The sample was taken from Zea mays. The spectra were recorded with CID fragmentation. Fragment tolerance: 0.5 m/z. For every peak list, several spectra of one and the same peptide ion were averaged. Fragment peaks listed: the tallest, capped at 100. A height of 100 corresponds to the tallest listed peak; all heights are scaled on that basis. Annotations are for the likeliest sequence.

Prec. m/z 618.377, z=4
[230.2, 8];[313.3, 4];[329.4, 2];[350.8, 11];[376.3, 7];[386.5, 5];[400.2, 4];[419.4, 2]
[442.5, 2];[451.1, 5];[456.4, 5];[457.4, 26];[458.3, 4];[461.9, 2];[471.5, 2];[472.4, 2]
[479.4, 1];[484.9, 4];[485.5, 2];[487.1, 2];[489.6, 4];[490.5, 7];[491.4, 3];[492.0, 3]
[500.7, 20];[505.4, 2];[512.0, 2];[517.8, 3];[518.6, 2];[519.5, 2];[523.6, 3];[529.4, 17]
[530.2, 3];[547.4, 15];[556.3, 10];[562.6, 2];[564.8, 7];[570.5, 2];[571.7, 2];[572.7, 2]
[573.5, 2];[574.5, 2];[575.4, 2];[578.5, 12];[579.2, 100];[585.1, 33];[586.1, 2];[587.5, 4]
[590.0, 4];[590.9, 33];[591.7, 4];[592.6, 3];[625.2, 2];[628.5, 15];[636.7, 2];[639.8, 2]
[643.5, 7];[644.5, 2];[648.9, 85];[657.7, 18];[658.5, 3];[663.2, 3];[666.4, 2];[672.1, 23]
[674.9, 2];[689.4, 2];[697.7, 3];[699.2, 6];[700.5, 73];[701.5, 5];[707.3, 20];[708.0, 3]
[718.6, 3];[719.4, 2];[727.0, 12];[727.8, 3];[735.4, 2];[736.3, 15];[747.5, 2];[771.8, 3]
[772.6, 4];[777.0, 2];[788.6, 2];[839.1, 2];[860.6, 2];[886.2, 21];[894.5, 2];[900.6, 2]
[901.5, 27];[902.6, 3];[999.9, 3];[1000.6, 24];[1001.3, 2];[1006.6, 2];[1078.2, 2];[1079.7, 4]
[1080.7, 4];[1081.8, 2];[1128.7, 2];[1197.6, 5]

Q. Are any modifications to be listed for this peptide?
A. Yes: a TMT 6/10/11-plex tag on the N-terminus, a TMT 6/10/11-plex tag on K12 and a TMT 6/10/11-plex tag on K16.

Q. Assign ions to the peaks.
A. 376.3 y1 +K(+229.16) | 490.5 y2 +N | 700.5 y4 +PL | 350.8 y4 2+ | 529.4 y5 2+ +K(+229.16) | 579.2 y6 2+ +V | 672.1 y8 2+ +SV | 736.3 y9 2+ +Q | 456.4 b2 +(+229.16)-II | 570.5 b3 +N | 772.6 b5 +SD | 901.5 b6 +E | 1000.6 b7 +V | 500.7 b7 2+ | 1128.7 b8 +Q | 564.8 b8 2+ | 707.3 b11 2+ +SVV | 886.2 b12 2+ +K(+229.16) | 727.0 y9-H2O 2+ | 648.9 b10-H2O 2+ | 628.5 y7 2+ or y13-H2O 3+ | 701.5 y4 isotope | 902.6 b6 isotope

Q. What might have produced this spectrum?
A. (+229.16)-IINSDEVQSVVK(+229.16)PLNK(+229.16) (prob. 99%)

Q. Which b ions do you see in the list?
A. b2, b3, b5, b6, b7, b8, b11 and b12.

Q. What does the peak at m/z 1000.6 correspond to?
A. m/z: 1000.6 | Ion: b7 | Description: the first 7 residues (IINSDEV), charge 1+

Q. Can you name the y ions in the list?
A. y1, y2, y4, y5, y6, y8 and y9.